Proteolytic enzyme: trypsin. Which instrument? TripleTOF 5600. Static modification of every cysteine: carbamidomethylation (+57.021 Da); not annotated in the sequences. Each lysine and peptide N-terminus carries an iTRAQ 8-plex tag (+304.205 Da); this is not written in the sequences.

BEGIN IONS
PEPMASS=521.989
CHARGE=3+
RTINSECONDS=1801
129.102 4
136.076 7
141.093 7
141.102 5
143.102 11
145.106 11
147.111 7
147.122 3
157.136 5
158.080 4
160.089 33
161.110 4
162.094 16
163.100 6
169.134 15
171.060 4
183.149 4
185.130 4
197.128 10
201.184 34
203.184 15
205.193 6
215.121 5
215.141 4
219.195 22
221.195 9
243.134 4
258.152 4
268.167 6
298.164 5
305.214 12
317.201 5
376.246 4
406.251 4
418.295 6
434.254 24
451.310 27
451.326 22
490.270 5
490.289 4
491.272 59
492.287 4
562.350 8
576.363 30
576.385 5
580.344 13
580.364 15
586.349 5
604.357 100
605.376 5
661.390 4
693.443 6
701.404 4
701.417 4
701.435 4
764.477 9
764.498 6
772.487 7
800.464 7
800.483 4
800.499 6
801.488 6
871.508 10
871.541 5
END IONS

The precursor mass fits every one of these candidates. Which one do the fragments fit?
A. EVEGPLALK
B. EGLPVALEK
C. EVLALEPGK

EGLPVALEK, labeled B. Compare the matched b and y ions: 2 for A, 10 for B and 2 for C.

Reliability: high, 99%
Annotated peaks: 451.310 is y1, 580.364 is y2, 693.443 is y3, 764.477 is y4, 434.254 is b1, 491.272 is b2, 604.357 is b3, 701.417 is b4, 800.483 is b5, 871.508 is b6, 562.350 is y2-H2O, 586.349 is b3-H2O, 576.363 is a3, 772.487 is a5, 169.134 is PV-CO internal, 197.128 is PV internal, 243.134 is LE internal, 305.214 is intact tag